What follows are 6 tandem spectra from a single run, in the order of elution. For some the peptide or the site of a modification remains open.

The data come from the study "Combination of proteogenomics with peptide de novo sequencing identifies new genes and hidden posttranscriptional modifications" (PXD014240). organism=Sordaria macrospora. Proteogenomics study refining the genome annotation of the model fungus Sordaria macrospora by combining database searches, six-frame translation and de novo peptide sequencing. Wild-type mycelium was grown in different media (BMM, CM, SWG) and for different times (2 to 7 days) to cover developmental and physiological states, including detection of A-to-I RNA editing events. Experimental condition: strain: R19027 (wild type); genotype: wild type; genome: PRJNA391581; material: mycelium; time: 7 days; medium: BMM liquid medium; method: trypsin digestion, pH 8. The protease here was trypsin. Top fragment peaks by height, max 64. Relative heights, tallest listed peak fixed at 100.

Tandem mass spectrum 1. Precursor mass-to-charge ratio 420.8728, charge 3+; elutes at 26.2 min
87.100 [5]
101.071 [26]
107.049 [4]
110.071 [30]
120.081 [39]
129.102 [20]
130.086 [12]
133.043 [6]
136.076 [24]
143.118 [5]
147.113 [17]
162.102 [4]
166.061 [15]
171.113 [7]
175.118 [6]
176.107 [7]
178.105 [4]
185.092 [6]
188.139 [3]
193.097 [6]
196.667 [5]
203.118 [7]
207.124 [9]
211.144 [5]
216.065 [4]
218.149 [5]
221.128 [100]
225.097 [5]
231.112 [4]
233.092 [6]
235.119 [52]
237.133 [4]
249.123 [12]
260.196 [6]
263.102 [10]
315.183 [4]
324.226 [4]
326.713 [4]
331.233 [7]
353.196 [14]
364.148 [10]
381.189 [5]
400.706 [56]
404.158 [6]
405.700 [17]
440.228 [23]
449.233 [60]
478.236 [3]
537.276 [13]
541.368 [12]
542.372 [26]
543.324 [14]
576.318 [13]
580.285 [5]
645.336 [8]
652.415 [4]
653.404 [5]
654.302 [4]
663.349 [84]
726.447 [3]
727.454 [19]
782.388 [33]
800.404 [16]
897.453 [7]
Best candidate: TFDPHSGVC(cam)LK [0.99]
Marked peaks:
87.100 [5] [n/a]
101.071 [26] [n/a]
107.049 [4] [n/a]
110.071 [30] [immonium H]
120.081 [39] [immonium F]
129.102 [20] [y1-H2O]
130.086 [12] [y1-NH3]
133.043 [6] [immonium C(cam)]
136.076 [24] [n/a]
143.118 [5] [n/a]
147.113 [17] [y1]
162.102 [4] [n/a]
166.061 [15] [n/a]
171.113 [7] [n/a]
175.118 [6] [n/a]
176.107 [7] [n/a]
178.105 [4] [n/a]
185.092 [6] [n/a]
188.139 [3] [n/a]
193.097 [6] [n/a]
196.667 [5] [n/a]
203.118 [7] [n/a]
207.124 [9] [internal PH-CO]
211.144 [5] [n/a]
216.065 [4] [n/a]
218.149 [5] [n/a]
221.128 [100] [a2]
225.097 [5] [internal HS]
231.112 [4] [b2-H2O]
233.092 [6] [n/a]
235.119 [52] [internal PH]
237.133 [4] [n/a]
249.123 [12] [b2]
260.196 [6] [y2]
263.102 [10] [internal FD]
315.183 [4] [n/a]
324.226 [4] [n/a]
326.713 [4] [n/a]
331.233 [7] [n/a]
353.196 [14] [n/a]
364.148 [10] [b3]
381.189 [5] [internal HSGV]
400.706 [56] [y7++]
404.158 [6] [internal SGVC(cam)]
405.700 [17] [n/a]
440.228 [23] [y8-H2O++]
449.233 [60] [y8++]
478.236 [3] [internal PHSGV]
537.276 [13] [n/a]
541.368 [12] [n/a]
542.372 [26] [n/a]
543.324 [14] [n/a]
576.318 [13] [y5]
580.285 [5] [y10++]
645.336 [8] [y6-H2O]
652.415 [4] [n/a]
653.404 [5] [n/a]
654.302 [4] [n/a]
663.349 [84] [y6]
726.447 [3] [n/a]
727.454 [19] [n/a]
782.388 [33] [y7-H2O]
800.404 [16] [y7]
897.453 [7] [y8]

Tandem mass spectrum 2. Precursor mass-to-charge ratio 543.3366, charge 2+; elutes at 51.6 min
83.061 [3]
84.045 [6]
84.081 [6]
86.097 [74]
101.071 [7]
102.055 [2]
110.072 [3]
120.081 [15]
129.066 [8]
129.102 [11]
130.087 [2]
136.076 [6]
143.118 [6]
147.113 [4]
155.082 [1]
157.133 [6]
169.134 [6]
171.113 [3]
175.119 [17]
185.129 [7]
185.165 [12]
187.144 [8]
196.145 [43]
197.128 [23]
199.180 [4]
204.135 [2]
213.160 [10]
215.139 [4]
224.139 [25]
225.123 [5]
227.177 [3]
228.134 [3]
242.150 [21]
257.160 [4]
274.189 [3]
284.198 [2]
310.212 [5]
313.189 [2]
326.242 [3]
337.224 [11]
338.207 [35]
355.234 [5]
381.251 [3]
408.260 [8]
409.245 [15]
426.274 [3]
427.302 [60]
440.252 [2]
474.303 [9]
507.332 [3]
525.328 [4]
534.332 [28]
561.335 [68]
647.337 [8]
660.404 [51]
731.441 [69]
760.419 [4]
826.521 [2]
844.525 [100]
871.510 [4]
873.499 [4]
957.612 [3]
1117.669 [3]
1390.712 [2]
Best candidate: QILAVSSIVR [0.65]; QIIAVSSIVR [0.35]
Marked peaks (first sequence):
83.061 [3] [n/a]
84.045 [6] [immonium Q-NH3]
84.081 [6] [n/a]
86.097 [74] [immonium L/I]
101.071 [7] [a1]
102.055 [2] [n/a]
110.072 [3] [n/a]
120.081 [15] [n/a]
129.066 [8] [n/a]
129.102 [11] [n/a]
130.087 [2] [n/a]
136.076 [6] [n/a]
143.118 [6] [internal AV-CO]
147.113 [4] [n/a]
155.082 [1] [n/a]
157.133 [6] [internal LA-CO]
169.134 [6] [n/a]
171.113 [3] [internal AV]
175.119 [17] [y1]
185.129 [7] [internal LA]
185.165 [12] [internal IV-CO]
187.144 [8] [n/a]
196.145 [43] [n/a]
197.128 [23] [n/a]
199.180 [4] [internal IL-CO]
204.135 [2] [n/a]
213.160 [10] [internal IV]
215.139 [4] [n/a]
224.139 [25] [b2-H2O]
225.123 [5] [b2-NH3]
227.177 [3] [internal IL]
228.134 [3] [n/a]
242.150 [21] [b2]
257.160 [4] [y2-NH3]
274.189 [3] [y2]
284.198 [2] [internal LAV]
310.212 [5] [n/a]
313.189 [2] [n/a]
326.242 [3] [n/a]
337.224 [11] [b3-H2O]
338.207 [35] [b3-NH3]
355.234 [5] [b3]
381.251 [3] [n/a]
408.260 [8] [b4-H2O]
409.245 [15] [b4-NH3]
426.274 [3] [b4]
427.302 [60] [n/a]
440.252 [2] [n/a]
474.303 [9] [y4]
507.332 [3] [b5-H2O]
525.328 [4] [n/a]
534.332 [28] [prec-H2O++]
561.335 [68] [y5]
647.337 [8] [n/a]
660.404 [51] [y6]
731.441 [69] [y7]
760.419 [4] [n/a]
826.521 [2] [y8-H2O]
844.525 [100] [y8]
871.510 [4] [n/a]
873.499 [4] [n/a]
957.612 [3] [y9]
1117.669 [3] [n/a]
1390.712 [2] [n/a]

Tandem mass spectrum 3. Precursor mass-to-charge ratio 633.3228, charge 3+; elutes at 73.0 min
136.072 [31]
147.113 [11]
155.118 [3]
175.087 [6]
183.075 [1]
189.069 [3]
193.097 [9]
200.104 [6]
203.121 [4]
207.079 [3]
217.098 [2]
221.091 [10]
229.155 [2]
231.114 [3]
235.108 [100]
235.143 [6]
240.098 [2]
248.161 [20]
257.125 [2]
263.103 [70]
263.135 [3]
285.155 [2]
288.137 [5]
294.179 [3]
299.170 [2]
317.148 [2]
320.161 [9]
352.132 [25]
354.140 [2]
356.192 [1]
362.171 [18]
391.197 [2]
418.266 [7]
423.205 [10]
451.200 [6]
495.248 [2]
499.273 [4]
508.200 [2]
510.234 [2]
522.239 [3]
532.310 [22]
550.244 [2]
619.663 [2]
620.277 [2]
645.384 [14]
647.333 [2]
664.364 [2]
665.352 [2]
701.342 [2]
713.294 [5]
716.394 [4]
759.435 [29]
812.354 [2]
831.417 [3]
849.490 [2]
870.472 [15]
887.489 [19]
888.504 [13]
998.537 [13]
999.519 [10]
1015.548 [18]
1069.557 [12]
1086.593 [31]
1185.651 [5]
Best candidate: DFVMGYVAQQNLNGITK [0.99]
Marked peaks:
136.072 [31] [n/a]
147.113 [11] [y1]
155.118 [3] [n/a]
175.087 [6] [n/a]
183.075 [1] [n/a]
189.069 [3] [internal MG]
193.097 [9] [internal GY-CO]
200.104 [6] [internal AQ]
203.121 [4] [internal VM-CO]
207.079 [3] [n/a]
217.098 [2] [n/a]
221.091 [10] [internal GY]
229.155 [2] [n/a]
231.114 [3] [internal VM]
235.108 [100] [a2]
235.143 [6] [n/a]
240.098 [2] [n/a]
248.161 [20] [y2]
257.125 [2] [internal QQ]
263.103 [70] [b2]
263.135 [3] [n/a]
285.155 [2] [internal LNG]
288.137 [5] [internal VMG]
294.179 [3] [n/a]
299.170 [2] [internal VAQ]
317.148 [2] [n/a]
320.161 [9] [internal GYV]
352.132 [25] [internal MGY]
354.140 [2] [n/a]
356.192 [1] [internal QNL]
362.171 [18] [b3]
391.197 [2] [internal GYVA]
418.266 [7] [y4]
423.205 [10] [n/a]
451.200 [6] [internal VMGY]
495.248 [2] [n/a]
499.273 [4] [y9-H2O++]
508.200 [2] [n/a]
510.234 [2] [n/a]
522.239 [3] [n/a]
532.310 [22] [y5]
550.244 [2] [n/a]
619.663 [2] [n/a]
620.277 [2] [n/a]
645.384 [14] [y6]
647.333 [2] [n/a]
664.364 [2] [n/a]
665.352 [2] [n/a]
701.342 [2] [n/a]
713.294 [5] [b6]
716.394 [4] [n/a]
759.435 [29] [y7]
812.354 [2] [b7]
831.417 [3] [n/a]
849.490 [2] [n/a]
870.472 [15] [y8-NH3]
887.489 [19] [y8]
888.504 [13] [n/a]
998.537 [13] [y9-NH3]
999.519 [10] [n/a]
1015.548 [18] [y9]
1069.557 [12] [y10-NH3]
1086.593 [31] [y10]
1185.651 [5] [y11]

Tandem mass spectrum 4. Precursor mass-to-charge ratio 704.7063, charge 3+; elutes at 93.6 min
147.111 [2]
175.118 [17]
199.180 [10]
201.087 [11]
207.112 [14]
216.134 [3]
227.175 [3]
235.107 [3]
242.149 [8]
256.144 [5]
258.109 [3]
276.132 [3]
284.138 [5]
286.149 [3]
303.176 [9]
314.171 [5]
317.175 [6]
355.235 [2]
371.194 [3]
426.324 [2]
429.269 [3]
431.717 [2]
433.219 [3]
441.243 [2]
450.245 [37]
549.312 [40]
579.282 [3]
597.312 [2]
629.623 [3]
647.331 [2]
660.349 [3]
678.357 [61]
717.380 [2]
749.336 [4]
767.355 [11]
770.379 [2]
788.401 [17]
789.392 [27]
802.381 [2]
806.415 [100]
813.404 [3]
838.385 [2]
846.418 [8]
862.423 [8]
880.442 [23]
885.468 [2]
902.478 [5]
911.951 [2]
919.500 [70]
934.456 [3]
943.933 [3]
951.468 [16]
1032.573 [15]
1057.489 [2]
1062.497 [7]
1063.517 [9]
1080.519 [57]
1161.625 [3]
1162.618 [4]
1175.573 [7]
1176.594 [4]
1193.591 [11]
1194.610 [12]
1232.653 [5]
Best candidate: AYSKESTIAEIIQEVFQR [0.99]
Marked peaks:
147.111 [2] [n/a]
175.118 [17] [y1]
199.180 [10] [internal II-CO]
201.087 [11] [internal AE]
207.112 [14] [a2]
216.134 [3] [internal SK]
227.175 [3] [internal II]
235.107 [3] [b2]
242.149 [8] [internal IQ]
256.144 [5] [n/a]
258.109 [3] [internal QE]
276.132 [3] [internal FQ]
284.138 [5] [n/a]
286.149 [3] [y2-NH3]
303.176 [9] [y2]
314.171 [5] [internal IAE]
317.175 [6] [n/a]
355.235 [2] [internal IIQ]
371.194 [3] [internal IQE]
426.324 [2] [n/a]
429.269 [3] [n/a]
431.717 [2] [b8-H2O++]
433.219 [3] [y3-NH3]
441.243 [2] [n/a]
450.245 [37] [y3]
549.312 [40] [y4]
579.282 [3] [b5]
597.312 [2] [b11++]
629.623 [3] [n/a]
647.331 [2] [n/a]
660.349 [3] [y5-H2O]
678.357 [61] [y5]
717.380 [2] [n/a]
749.336 [4] [b7-H2O]
767.355 [11] [b7]
770.379 [2] [n/a]
788.401 [17] [y6-H2O]
789.392 [27] [y6-NH3]
802.381 [2] [n/a]
806.415 [100] [y6]
813.404 [3] [n/a]
838.385 [2] [n/a]
846.418 [8] [n/a]
862.423 [8] [b8-H2O]
880.442 [23] [b8]
885.468 [2] [n/a]
902.478 [5] [y7-NH3]
911.951 [2] [n/a]
919.500 [70] [y7]
934.456 [3] [b9-NH3]
943.933 [3] [n/a]
951.468 [16] [b9]
1032.573 [15] [y8]
1057.489 [2] [n/a]
1062.497 [7] [b10-H2O]
1063.517 [9] [n/a]
1080.519 [57] [b10]
1161.625 [3] [y9]
1162.618 [4] [n/a]
1175.573 [7] [b11-H2O]
1176.594 [4] [b11-NH3]
1193.591 [11] [b11]
1194.610 [12] [n/a]
1232.653 [5] [y10]

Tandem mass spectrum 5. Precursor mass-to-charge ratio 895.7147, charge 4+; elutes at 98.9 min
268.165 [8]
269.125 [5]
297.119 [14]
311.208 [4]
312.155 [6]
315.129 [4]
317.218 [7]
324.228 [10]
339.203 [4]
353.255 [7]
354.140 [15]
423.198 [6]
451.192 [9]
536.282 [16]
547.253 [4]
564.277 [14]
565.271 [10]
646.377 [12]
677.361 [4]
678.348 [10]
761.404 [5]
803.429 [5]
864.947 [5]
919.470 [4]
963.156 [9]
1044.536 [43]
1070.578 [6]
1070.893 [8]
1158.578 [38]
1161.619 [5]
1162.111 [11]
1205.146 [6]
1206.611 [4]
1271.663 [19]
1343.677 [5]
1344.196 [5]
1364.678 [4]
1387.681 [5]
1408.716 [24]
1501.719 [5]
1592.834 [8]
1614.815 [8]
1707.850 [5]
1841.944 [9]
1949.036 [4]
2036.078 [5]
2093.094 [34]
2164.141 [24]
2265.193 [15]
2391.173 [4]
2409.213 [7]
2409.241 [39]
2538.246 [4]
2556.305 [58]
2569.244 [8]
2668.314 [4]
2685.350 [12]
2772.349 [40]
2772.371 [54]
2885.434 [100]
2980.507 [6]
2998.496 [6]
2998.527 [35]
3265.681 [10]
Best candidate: ENAGPLILSEFSGTAGSLKDAIHINPWDLTDVAK [0.99]
Marked peaks:
268.165 [8] [internal GPL]
269.125 [5] [n/a]
297.119 [14] [b3-H2O]
311.208 [4] [n/a]
312.155 [6] [n/a]
315.129 [4] [b3]
317.218 [7] [y3]
324.228 [10] [internal PLI]
339.203 [4] [internal AGPL]
353.255 [7] [n/a]
354.140 [15] [b4-H2O]
423.198 [6] [n/a]
451.192 [9] [b5-H2O]
536.282 [16] [n/a]
547.253 [4] [n/a]
564.277 [14] [b6-H2O]
565.271 [10] [n/a]
646.377 [12] [y6]
677.361 [4] [b7-H2O]
678.348 [10] [b7-NH3]
761.404 [5] [y7]
803.429 [5] [n/a]
864.947 [5] [n/a]
919.470 [4] [n/a]
963.156 [9] [n/a]
1044.536 [43] [y9]
1070.578 [6] [n/a]
1070.893 [8] [n/a]
1158.578 [38] [y10]
1161.619 [5] [y22++]
1162.111 [11] [y22++ isotope]
1205.146 [6] [n/a]
1206.611 [4] [n/a]
1271.663 [19] [y11]
1343.677 [5] [n/a]
1344.196 [5] [n/a]
1364.678 [4] [n/a]
1387.681 [5] [n/a]
1408.716 [24] [y12]
1501.719 [5] [n/a]
1592.834 [8] [y14]
1614.815 [8] [n/a]
1707.850 [5] [y15]
1841.944 [9] [n/a]
1949.036 [4] [y17]
2036.078 [5] [y18]
2093.094 [34] [y19]
2164.141 [24] [y20]
2265.193 [15] [y21]
2391.173 [4] [n/a]
2409.213 [7] [n/a]
2409.241 [39] [y23]
2538.246 [4] [n/a]
2556.305 [58] [y24]
2569.244 [8] [n/a]
2668.314 [4] [y25-NH3]
2685.350 [12] [y25]
2772.349 [40] [n/a]
2772.371 [54] [y26]
2885.434 [100] [y27]
2980.507 [6] [y28-H2O]
2998.496 [6] [n/a]
2998.527 [35] [y28]
3265.681 [10] [y31]

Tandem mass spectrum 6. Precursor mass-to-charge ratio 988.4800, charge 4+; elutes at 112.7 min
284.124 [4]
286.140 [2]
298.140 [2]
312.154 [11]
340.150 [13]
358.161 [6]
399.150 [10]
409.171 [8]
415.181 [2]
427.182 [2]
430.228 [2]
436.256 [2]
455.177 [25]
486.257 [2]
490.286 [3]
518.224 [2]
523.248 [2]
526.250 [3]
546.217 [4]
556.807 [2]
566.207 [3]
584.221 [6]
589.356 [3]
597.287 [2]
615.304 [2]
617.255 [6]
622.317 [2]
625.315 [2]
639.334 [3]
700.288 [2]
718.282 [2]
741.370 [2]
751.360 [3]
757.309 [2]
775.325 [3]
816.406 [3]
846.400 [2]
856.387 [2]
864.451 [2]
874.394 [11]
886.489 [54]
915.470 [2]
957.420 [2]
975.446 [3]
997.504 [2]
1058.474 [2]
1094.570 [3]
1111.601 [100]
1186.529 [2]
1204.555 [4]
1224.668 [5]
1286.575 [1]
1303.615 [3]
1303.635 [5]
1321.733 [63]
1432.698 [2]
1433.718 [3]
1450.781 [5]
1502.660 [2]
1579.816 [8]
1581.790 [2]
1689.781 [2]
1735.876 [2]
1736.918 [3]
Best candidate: (pyro)-QDIDEPADDFATGVTTQVESLGVEEPLPQPAEVEITK [0.90]
Marked peaks:
284.124 [4] [internal PAD]
286.140 [2] [internal GVE]
298.140 [2] [internal EPA]
312.154 [11] [a3]
340.150 [13] [b3]
358.161 [6] [internal IDE]
399.150 [10] [internal PADD]
409.171 [8] [n/a]
415.181 [2] [internal GVEE]
427.182 [2] [a4]
430.228 [2] [internal VTTQ]
436.256 [2] [internal PLPQ]
455.177 [25] [b4]
486.257 [2] [n/a]
490.286 [3] [y4]
518.224 [2] [n/a]
523.248 [2] [internal PQPAE]
526.250 [3] [internal PAEVE]
546.217 [4] [internal PADDF]
556.807 [2] [n/a]
566.207 [3] [b5-H2O]
584.221 [6] [b5]
589.356 [3] [y5]
597.287 [2] [n/a]
615.304 [2] [n/a]
617.255 [6] [internal PADDFA]
622.317 [2] [internal PQPAEV]
625.315 [2] [n/a]
639.334 [3] [internal PAEVEI]
700.288 [2] [n/a]
718.282 [2] [n/a]
741.370 [2] [n/a]
751.360 [3] [n/a]
757.309 [2] [n/a]
775.325 [3] [n/a]
816.406 [3] [n/a]
846.400 [2] [n/a]
856.387 [2] [n/a]
864.451 [2] [n/a]
874.394 [11] [n/a]
886.489 [54] [y8]
915.470 [2] [n/a]
957.420 [2] [n/a]
975.446 [3] [n/a]
997.504 [2] [n/a]
1058.474 [2] [n/a]
1094.570 [3] [y10-NH3]
1111.601 [100] [y10]
1186.529 [2] [n/a]
1204.555 [4] [n/a]
1224.668 [5] [y11]
1286.575 [1] [n/a]
1303.615 [3] [n/a]
1303.635 [5] [n/a]
1321.733 [63] [y12]
1432.698 [2] [n/a]
1433.718 [3] [n/a]
1450.781 [5] [y13]
1502.660 [2] [n/a]
1579.816 [8] [y14]
1581.790 [2] [n/a]
1689.781 [2] [n/a]
1735.876 [2] [n/a]
1736.918 [3] [n/a]